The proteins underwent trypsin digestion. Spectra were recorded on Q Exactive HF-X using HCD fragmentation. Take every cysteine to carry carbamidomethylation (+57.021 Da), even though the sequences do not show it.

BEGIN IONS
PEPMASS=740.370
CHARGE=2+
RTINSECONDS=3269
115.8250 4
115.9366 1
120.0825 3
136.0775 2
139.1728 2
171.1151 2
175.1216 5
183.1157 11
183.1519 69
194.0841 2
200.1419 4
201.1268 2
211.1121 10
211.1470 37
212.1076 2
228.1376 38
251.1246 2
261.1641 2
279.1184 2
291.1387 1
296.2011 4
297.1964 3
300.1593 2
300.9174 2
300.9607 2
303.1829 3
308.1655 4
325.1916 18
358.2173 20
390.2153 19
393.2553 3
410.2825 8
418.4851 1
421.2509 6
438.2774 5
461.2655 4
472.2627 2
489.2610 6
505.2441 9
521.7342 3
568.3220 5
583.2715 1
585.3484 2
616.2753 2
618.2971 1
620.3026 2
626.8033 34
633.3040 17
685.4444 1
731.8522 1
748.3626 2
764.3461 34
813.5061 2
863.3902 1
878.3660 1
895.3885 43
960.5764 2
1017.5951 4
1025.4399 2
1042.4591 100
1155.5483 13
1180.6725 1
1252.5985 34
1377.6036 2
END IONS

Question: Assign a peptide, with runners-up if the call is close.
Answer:
1) LNPIFMMQDSGAR: confident, 99%

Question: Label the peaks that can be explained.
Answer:
175.1216: y1
303.1829: y3
390.2153: y4
505.2441: y5
633.3040: y6
764.3461: y7
895.3885: y8
1042.4591: y9
521.7342: y9++
1155.5483: y10
1252.5985: y11
626.8033: y11++
228.1376: b2
325.1916: b3
438.2774: b4
585.3484: b5
616.2753: y6-NH3
878.3660: y8-NH3
1025.4399: y9-NH3
211.1121: b2-NH3
308.1655: b3-NH3
421.2509: b4-NH3
568.3220: b5-NH3
200.1419: a2
297.1964: a3
410.2825: a4
731.8522: prec-NH3++
183.1519: internal PI-CO
211.1470: internal PI
212.1076: internal NP
251.1246: internal FM-CO
261.1641: internal IF
279.1184: internal FM
358.2173: internal PIF
472.2627: internal NPIF
489.2610: internal PIFM
620.3026: internal PIFMM
748.3626: internal PIFMMQ
120.0825: imm(F)
Another precursor seems to contribute: LGEYGFQNALIVR, 2+, precursor 740.41. Ions: b2 171.1151, b3 300.1593, y6 685.4444, y7 813.5061, y8 960.5764, y9 1017.5951, y10 1180.6725